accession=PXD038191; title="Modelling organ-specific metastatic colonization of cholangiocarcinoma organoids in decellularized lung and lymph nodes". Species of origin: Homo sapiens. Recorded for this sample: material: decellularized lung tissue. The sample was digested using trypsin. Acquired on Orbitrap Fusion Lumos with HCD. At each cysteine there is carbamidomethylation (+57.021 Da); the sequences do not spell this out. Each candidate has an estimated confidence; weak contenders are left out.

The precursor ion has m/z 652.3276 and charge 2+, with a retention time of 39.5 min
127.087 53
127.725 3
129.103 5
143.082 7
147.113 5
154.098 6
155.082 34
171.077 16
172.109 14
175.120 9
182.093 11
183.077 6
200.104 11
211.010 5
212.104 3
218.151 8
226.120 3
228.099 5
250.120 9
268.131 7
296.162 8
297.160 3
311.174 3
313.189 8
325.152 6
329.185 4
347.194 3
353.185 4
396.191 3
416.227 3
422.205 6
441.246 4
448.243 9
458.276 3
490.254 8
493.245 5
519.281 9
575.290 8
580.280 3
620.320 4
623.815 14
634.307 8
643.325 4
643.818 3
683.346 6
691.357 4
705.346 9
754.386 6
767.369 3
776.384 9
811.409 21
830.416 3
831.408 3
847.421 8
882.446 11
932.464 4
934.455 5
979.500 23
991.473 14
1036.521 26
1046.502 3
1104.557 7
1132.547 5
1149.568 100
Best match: QALGSAAADATEAK
Estimated probability: 99%
Competing matches: -
Modified residues: none | Monoisotopic mass: 1302.6416 Da | Precursor mass error: -0.7 ppm | Bond coverage: 12 of 13 | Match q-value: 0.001 | Species: Homo sapiens | Termini: one end was not made by the enzyme
Fragment ions: 129.103 [y1-H2O], 147.113 [y1], 172.109 [a2], 182.093 [b2-H2O], 183.077 [b2-NH3], 200.104 [b2], 218.151 [y2], 296.162 [b3-NH3], 313.189 [b3], 329.185 [y3-H2O], 347.194 [y3], 353.185 [b4-NH3], 448.243 [y4], 519.281 [y5], 634.307 [y6], 643.325 [p-H2O²⁺], 643.818 [p-NH3²⁺], 705.346 [y7], 767.369 [b9-H2O], 776.384 [y8], 847.421 [y9], 934.455 [y10], 991.473 [y11], 1104.557 [y12]